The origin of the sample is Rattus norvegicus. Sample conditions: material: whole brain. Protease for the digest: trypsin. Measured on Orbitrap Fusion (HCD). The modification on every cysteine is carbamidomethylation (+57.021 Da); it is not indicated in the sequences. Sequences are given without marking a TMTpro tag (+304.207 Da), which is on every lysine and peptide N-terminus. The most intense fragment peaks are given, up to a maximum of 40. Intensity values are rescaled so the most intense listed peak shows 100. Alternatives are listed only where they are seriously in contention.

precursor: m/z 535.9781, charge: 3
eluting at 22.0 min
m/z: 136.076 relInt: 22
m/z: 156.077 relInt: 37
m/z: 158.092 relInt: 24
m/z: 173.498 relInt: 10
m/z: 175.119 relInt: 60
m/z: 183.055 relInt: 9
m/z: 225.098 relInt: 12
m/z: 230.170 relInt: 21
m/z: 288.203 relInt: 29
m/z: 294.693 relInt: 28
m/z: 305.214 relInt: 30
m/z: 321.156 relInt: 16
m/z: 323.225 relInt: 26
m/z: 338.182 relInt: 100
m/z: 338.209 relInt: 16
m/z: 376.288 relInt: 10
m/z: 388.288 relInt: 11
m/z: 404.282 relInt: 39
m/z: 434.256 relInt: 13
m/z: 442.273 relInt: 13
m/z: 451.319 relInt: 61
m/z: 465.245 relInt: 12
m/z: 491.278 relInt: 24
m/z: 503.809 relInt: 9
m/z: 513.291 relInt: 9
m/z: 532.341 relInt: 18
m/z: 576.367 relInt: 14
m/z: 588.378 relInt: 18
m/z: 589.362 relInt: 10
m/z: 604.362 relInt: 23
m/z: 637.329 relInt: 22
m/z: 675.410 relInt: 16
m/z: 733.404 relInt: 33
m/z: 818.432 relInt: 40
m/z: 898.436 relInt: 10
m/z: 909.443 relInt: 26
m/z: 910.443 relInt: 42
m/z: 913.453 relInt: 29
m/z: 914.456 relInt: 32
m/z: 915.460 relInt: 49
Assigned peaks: 294.693 y2++; 305.214 whole tag; 338.182 ISH internal; 338.209 y3++; 376.288 a1; 404.282 b1; 451.319 y1; 532.341 b2; 588.378 y2; 589.362 b3; 675.410 y3; 818.432 b5
Top hit: VQGNDISHK (0.99)
Elemental formula: C57[13C]14H118N16[15N]4O21 | Calculated mass: 1604.9131 Da | Explained intensity: 38% | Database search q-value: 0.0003 | Protein match: V-set and transmembrane domain-containing protein 2A (Vstm2a, A6JPX3) | Stretches of unproven order: N4-D5